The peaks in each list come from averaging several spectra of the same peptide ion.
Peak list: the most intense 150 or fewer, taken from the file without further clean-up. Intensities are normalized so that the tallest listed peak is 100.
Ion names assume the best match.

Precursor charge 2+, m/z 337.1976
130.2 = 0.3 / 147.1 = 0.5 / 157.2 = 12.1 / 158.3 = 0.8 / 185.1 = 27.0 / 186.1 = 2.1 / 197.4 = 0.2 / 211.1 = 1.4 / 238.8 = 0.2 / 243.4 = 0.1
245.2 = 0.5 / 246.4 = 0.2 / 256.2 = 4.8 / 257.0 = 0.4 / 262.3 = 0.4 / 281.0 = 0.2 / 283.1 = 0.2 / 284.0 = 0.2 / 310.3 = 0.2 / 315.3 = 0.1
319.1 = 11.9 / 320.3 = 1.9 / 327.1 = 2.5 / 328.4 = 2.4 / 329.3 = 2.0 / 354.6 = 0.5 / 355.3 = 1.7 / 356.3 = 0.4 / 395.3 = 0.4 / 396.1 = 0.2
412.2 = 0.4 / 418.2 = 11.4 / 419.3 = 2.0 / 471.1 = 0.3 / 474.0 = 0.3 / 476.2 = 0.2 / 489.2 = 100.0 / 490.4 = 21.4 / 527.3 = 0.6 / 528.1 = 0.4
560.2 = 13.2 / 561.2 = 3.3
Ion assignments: 489.2 -> y5; 185.1 -> b2; 490.4 -> y5 isotope; 560.2 -> y6; 157.2 -> a2; 319.1 -> y3; 418.2 -> y4; 256.2 -> b3; 561.2 -> y6 isotope; 328.4 -> prec-H2O++; 419.3 -> y4 isotope
ID: LAAVGDK (almost certain)
PTMs: none | Formula: C29H52N8O10 | Bonds covered: 4 of 6 | Source protein: Putative ABC transporter arginine-binding protein 2 (artI, P30859) | Location: 188-194 | Taxon: Escherichia coli | Order not shown by the fragments: G5-K7

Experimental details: The biological material was derived from Escherichia coli. The data were collected using CID fragmentation. Expect fragment mass errors of up to 0.5 m/z.